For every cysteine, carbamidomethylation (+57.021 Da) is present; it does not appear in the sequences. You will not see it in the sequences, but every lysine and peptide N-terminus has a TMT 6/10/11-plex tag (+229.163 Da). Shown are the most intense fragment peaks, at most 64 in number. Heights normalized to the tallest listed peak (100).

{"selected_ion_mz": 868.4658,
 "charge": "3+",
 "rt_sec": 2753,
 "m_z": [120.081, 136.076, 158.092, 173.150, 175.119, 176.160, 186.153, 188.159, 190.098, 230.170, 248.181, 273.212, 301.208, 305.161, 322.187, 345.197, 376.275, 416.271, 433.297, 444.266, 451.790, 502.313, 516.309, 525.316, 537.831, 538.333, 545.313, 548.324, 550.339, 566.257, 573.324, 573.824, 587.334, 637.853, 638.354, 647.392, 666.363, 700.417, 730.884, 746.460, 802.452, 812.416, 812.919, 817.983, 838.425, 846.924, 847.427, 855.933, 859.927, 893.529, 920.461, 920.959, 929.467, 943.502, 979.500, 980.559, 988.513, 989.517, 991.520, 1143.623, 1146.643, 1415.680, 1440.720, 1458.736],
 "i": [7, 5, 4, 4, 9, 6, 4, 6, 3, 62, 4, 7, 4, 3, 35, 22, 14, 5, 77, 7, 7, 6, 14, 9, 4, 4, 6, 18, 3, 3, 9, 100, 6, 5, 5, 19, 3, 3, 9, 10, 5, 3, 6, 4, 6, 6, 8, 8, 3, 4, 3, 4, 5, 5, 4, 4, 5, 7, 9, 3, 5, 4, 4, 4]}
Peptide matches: {"DVTKEDQGEYSFVVDGK": "99%"}
Modifications: only the fixed ones
Molecular formula: C107[13C]12H186N23[15N]3O38
Protein: Titin (Ttn, A2ASS6)
Observed mass: 2602.376 Da
Order not fixed by the main ion series: none
Peak labels:
120.081: immonium F
136.076: immonium Y
230.170: tag ion
345.197: b1
376.275: y1
416.271: a2
433.297: y2
444.266: b2
451.790: b4^2
516.309: b5^2
545.313: b3
548.324: y3
573.824: b6^2
637.853: b7^2
638.354: b7^2 iso1
647.392: y4
666.363: b8^2
730.884: b9^2
746.460: y5
812.416: b10^2
812.919: b10^2 iso1
846.924: b11-18^2
847.427: b11-17^2
855.933: b11^2
893.529: y6
920.461: b12-18^2
920.959: b12-17^2
929.467: b12^2
980.559: y7
1143.623: y8
1146.643: b6
1440.720: y11-17
Probably mixed in: AGTQIENIDEDFR (2+), giving y1 175.119, y2 322.187, y4 566.257, b4 587.334, b5 700.417, b7 943.502, b11 1415.680

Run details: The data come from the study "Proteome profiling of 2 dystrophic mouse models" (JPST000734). The sample was obtained from Mus musculus. Digestion enzyme: trypsin. Instrument = Q Exactive; fragmentation = HCD.